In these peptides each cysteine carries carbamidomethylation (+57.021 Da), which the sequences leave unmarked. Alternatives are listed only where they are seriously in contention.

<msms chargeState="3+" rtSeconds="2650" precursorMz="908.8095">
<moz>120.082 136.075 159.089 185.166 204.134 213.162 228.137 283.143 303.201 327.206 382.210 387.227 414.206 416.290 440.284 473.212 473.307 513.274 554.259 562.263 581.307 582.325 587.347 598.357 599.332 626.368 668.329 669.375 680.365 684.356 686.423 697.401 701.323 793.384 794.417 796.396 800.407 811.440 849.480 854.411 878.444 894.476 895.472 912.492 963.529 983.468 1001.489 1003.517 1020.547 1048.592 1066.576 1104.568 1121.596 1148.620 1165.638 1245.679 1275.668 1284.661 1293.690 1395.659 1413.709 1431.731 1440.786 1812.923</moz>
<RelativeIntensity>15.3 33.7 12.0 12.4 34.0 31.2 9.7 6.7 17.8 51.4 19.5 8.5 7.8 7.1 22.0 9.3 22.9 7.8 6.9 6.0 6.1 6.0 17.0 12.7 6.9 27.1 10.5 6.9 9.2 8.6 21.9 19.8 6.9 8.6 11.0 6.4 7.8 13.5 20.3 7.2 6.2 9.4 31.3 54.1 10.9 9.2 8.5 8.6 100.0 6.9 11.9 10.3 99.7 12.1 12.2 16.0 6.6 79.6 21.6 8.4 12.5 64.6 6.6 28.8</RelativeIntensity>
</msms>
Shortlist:
  VLNLWANTPGVQFYTGNYVNGIVGK - 0.99
Modifications: none
Formula: C127H190N32O35
Intensity explained: 83%
Backbone bonds with an ion: 21 of 24
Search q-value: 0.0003
Residues the ladder does not order: V1-L2, P9-G10, G24-K25
Fragment ions: 120.08: imm. F, 136.08: imm. Y, 159.09: imm. W, 185.17: a2, 204.13: y2, 213.16: b2, 303.20: y3, 327.21: b3, 382.21: PGVQ internal, 416.29: y4, 440.28: b4, 473.21: WANT internal, 473.31: y5, 587.35: y6, 626.37: b5, 680.37: b6-NH3, 686.42: y7, 697.40: b6, 794.42: b7-NH3, 811.44: b7, 849.48: y8, 894.48: b8-H2O, 895.47: b8-NH3, 912.49: b8, 963.53: y9, 1003.52: y10-NH3, 1020.55: y10, 1066.58: b10, 1104.57: y11-NH3, 1121.60: y11, 1148.62: b11-NH3, 1165.64: b11, 1275.67: b12-H2O, 1284.66: y12, 1293.69: b12, 1413.71: y13-H2O, 1431.73: y13, 1440.79: b13, 1812.92: y17

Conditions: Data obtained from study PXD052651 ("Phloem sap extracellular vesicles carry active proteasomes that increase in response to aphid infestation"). Taxon: Cucumis melo var. momordica. The sample: material: phloem sap extracellular vesicles. Enzymatic digestion was performed using trypsin. The data come from TripleTOF 5600.